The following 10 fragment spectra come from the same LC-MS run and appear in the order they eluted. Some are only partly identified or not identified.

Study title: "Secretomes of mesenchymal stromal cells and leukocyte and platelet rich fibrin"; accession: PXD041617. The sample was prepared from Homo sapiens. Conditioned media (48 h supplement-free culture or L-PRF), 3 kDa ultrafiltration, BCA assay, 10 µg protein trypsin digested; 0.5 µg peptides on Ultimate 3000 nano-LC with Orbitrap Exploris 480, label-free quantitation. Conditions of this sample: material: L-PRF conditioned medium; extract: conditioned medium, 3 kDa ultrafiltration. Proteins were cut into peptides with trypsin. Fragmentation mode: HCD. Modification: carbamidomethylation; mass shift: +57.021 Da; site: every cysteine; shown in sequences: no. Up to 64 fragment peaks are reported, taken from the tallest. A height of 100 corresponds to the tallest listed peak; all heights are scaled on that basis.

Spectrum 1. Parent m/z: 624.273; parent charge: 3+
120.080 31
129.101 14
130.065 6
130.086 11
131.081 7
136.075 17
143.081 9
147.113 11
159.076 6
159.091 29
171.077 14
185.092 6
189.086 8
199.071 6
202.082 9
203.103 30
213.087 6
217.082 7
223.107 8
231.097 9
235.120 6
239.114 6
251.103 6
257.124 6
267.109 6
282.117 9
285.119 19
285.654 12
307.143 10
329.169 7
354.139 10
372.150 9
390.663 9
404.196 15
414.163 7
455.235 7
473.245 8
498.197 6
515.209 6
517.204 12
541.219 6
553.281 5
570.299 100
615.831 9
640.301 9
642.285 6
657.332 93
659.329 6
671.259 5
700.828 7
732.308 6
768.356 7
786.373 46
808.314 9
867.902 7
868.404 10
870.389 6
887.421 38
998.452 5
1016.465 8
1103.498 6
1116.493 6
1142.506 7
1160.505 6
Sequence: GGSTSYGTGSETESPRNPS (prob. 0.99)
Marked peaks: {"internal GT-CO": 131.081, "imm(Y)": 136.075, "internal GT": 159.076, "internal ST-H2O": 171.077, "y2-H2O": 185.092, "internal ST": 189.086, "internal SE-H2O": 199.071, "b3": 202.082, "y2": 203.103, "internal ET-H2O": 213.087, "internal SE": 217.082, "internal SY-CO": 223.107, "internal ET": 231.097, "internal SY": 251.103, "b4-H2O": 285.119, "y5++": 285.654, "y6++": 329.169, "b5-H2O": 372.150, "y4-H2O": 455.235, "y4": 473.245, "y5": 570.299, "y6-NH3": 640.301, "y6": 657.332, "y7-H2O": 768.356, "y7": 786.373, "y8-NH3": 870.389, "y8": 887.421, "y9-H2O": 998.452, "y9": 1016.465, "y10": 1103.498, "y11-H2O": 1142.506}

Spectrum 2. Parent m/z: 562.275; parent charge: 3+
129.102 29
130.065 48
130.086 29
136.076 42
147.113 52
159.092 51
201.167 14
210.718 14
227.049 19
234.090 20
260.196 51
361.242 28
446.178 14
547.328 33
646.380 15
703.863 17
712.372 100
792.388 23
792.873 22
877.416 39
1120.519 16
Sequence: TCGTDRNAYVWTLK (prob. 0.99)
Marked peaks: {"y1-H2O": 129.102, "y1-NH3": 130.086, "imm(Y)": 136.076, "y1": 147.113, "imm(W)": 159.092, "a2": 234.090, "y2": 260.196, "y3": 361.242, "y4": 547.328, "y5": 646.380, "y12-NH3++": 703.863, "y12++": 712.372, "y13++": 792.388}

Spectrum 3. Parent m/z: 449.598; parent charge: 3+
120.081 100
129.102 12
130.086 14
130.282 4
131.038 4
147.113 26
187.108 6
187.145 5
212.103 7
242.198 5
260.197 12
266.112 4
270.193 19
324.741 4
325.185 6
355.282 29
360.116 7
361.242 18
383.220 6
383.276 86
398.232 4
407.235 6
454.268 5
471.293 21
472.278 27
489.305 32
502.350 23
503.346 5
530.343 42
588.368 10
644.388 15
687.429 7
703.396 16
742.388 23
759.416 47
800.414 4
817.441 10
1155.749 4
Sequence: RLLFNDVQTLK (prob. 0.99)
Marked peaks: {"imm(F)": 120.081, "y1-H2O": 129.102, "y1-NH3": 130.086, "y1": 147.113, "a2": 242.198, "y2": 260.197, "b2": 270.193, "a3": 355.282, "y3": 361.242, "b3": 383.276, "y4-H2O": 471.293, "y4-NH3": 472.278, "y4": 489.305, "a4": 502.350, "b4": 530.343, "y5": 588.368, "b5": 644.388, "y6": 703.396, "b6-NH3": 742.388, "b6": 759.416, "y7-NH3": 800.414, "y7": 817.441}

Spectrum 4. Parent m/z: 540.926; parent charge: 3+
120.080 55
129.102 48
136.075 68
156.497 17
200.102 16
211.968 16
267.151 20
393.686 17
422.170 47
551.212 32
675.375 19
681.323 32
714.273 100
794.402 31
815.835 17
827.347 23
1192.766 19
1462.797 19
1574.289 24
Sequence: FFKEEIIYECDK (prob. 0.90)
Marked peaks: {"imm(F)": 120.080, "y1-H2O": 129.102, "imm(Y)": 136.075, "a2": 267.151, "y3": 422.170, "y4": 551.212, "b5": 681.323, "y5": 714.273, "b6": 794.402, "y6": 827.347}

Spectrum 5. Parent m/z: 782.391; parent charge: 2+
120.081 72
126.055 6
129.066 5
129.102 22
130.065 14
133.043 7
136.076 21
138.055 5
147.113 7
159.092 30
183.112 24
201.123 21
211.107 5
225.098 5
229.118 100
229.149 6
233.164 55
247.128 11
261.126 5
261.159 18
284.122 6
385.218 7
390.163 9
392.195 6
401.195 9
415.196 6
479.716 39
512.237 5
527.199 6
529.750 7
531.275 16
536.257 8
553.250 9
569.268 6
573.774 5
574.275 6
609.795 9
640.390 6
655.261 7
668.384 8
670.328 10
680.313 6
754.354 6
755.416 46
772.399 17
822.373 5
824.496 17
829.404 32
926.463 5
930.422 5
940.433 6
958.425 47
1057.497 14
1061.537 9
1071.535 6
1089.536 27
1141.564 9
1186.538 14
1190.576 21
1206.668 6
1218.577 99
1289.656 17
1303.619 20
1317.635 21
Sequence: FLPREEGPYEVEV (prob. 0.98)
Marked peaks: {"imm(F)": 120.081, "imm(Y)": 136.076, "y2-H2O": 229.118, "a2": 233.164, "y2": 247.128, "b2": 261.159, "internal EGP": 284.122, "internal PYE": 390.163, "b9-H2O++": 536.257, "internal PREEG": 569.268, "b10++": 609.795, "b6": 772.399, "b8": 926.463, "a9": 1061.537, "b9-H2O": 1071.535, "b9": 1089.536, "a10": 1190.576, "b10": 1218.577, "a11": 1289.656, "y11": 1303.619, "b11": 1317.635}

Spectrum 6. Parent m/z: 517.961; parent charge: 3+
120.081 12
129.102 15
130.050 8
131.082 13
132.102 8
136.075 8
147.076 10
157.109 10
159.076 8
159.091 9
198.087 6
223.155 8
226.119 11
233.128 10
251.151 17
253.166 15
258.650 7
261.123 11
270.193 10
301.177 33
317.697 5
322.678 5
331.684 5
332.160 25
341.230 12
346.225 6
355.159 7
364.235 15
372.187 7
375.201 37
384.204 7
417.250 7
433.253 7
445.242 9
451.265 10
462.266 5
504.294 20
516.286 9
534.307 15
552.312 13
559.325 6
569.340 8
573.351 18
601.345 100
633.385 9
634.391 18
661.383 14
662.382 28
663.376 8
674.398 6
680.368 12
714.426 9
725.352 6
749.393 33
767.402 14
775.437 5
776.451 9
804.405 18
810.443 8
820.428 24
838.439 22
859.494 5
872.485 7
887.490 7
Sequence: no confident match

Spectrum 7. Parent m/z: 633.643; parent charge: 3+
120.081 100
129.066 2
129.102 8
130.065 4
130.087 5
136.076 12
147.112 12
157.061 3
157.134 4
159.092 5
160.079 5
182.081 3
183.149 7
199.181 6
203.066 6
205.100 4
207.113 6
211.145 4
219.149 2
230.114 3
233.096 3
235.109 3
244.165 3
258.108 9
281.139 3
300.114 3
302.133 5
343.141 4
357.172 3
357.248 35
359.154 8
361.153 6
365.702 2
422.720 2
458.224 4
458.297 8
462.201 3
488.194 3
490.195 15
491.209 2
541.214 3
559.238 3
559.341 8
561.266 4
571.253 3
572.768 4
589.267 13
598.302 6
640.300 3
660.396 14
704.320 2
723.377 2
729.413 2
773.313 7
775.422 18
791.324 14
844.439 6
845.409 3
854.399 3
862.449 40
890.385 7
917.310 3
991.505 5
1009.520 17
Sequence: MTQEVSDVFSDTTTPIK (prob. 0.99)
Marked peaks: {"imm(F)": 120.081, "y1-H2O": 129.102, "y1-NH3": 130.087, "y1": 147.112, "internal PI-CO": 183.149, "internal SD": 203.066, "a2": 205.100, "internal FS-CO": 207.113, "internal PI": 211.145, "internal TQ": 230.114, "b2": 233.096, "internal FS": 235.109, "internal QE": 258.108, "internal VSD": 302.133, "b3-H2O": 343.141, "y3": 357.248, "internal TQE": 359.154, "b3": 361.153, "y8-H2O++": 422.720, "internal TQEV": 458.224, "y4": 458.297, "a4": 462.201, "b4": 490.195, "y5": 559.341, "a5": 561.266, "b5-H2O": 571.253, "b5": 589.267, "y6": 660.396, "b7-H2O": 773.313, "y7": 775.422, "b7": 791.324, "y8-H2O": 844.439, "y8": 862.449, "b8": 890.385, "y9-H2O": 991.505, "y9": 1009.520}

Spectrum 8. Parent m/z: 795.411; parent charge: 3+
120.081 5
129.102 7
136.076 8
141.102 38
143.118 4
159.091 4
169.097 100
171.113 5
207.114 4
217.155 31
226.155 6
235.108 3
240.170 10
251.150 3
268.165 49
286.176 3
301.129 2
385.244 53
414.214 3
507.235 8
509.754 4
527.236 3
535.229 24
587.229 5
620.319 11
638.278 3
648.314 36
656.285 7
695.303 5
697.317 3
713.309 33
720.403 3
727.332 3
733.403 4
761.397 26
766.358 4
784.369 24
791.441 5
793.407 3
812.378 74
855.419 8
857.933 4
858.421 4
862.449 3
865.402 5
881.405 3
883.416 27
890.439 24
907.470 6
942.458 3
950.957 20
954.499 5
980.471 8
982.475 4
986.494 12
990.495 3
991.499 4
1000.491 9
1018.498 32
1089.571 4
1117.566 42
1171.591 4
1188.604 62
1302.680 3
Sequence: AYYHLLEQVAPKGDEEGVPAVV (prob. 0.99)
Marked peaks: {"imm(Y)": 136.076, "internal AP-CO": 141.102, "internal VA-CO": 143.118, "internal AP": 169.097, "internal VA": 171.113, "a2": 207.114, "y2": 217.155, "internal PK": 226.155, "b2": 235.108, "internal HL": 251.150, "internal VAP": 268.165, "internal YH": 301.129, "y4": 385.244, "internal YHL": 414.214, "a4": 507.235, "b8++": 509.754, "b4": 535.229, "a5": 620.319, "b5": 648.314, "internal PKGDEE": 656.285, "a6": 733.403, "b6": 761.397, "b14++": 793.407, "b15++": 857.933, "a7": 862.449, "b7": 890.439, "b17++": 950.957, "b18++": 1000.491, "b8": 1018.498, "a9": 1089.571, "b9": 1117.566, "b10": 1188.604}

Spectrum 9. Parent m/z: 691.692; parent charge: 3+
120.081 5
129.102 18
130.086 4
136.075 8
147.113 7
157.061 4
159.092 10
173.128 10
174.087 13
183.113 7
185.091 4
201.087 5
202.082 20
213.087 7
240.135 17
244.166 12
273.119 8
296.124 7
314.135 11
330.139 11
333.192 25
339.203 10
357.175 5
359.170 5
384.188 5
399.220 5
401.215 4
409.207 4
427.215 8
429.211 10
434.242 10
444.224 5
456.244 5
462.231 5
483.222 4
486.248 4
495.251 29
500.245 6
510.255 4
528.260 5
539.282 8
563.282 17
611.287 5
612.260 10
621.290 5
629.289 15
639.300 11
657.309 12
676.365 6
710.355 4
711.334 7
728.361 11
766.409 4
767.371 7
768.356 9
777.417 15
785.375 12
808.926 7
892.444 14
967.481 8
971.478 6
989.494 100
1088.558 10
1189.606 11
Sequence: NSAGVAEVGVTVPDTITEWK (prob. 0.99)
Marked peaks: {"y1-H2O": 129.102, "y1-NH3": 130.086, "y1": 147.113, "imm(W)": 159.092, "a2": 174.087, "internal PD-CO": 185.091, "internal AE": 201.087, "b2": 202.082, "internal PD": 213.087, "b3": 273.119, "internal PDT-H2O": 296.124, "internal PDT": 314.135, "b4": 330.139, "y2": 333.192, "internal GVAE": 357.175, "a5": 401.215, "b5": 429.211, "y3-H2O": 444.224, "y3": 462.231, "b6-NH3": 483.222, "y8-H2O++": 486.248, "y8++": 495.251, "b6": 500.245, "y4": 563.282, "b7-H2O": 611.287, "b7-NH3": 612.260, "b7": 629.289, "internal PDTITE": 657.309, "y5": 676.365, "b8-H2O": 710.355, "b8-NH3": 711.334, "b8": 728.361, "b9-H2O": 767.371, "b9-NH3": 768.356, "y6": 777.417, "b9": 785.375, "y7": 892.444, "b11-H2O": 967.481, "y8-H2O": 971.478, "y8": 989.494, "y9": 1088.558, "y10": 1189.606}

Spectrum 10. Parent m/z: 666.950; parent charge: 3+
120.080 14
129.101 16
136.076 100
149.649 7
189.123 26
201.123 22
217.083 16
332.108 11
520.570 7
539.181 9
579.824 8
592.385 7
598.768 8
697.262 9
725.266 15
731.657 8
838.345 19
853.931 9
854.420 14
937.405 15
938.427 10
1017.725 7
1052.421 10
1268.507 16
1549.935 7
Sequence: GNDDHWIVDTDYDTYAV (prob. 0.90)
Marked peaks: {"imm(Y)": 136.076, "y2": 189.123, "internal DTD": 332.108, "b5": 539.181, "a6": 697.262, "b6": 725.266, "b7": 838.345, "b8": 937.405, "b11": 1268.507}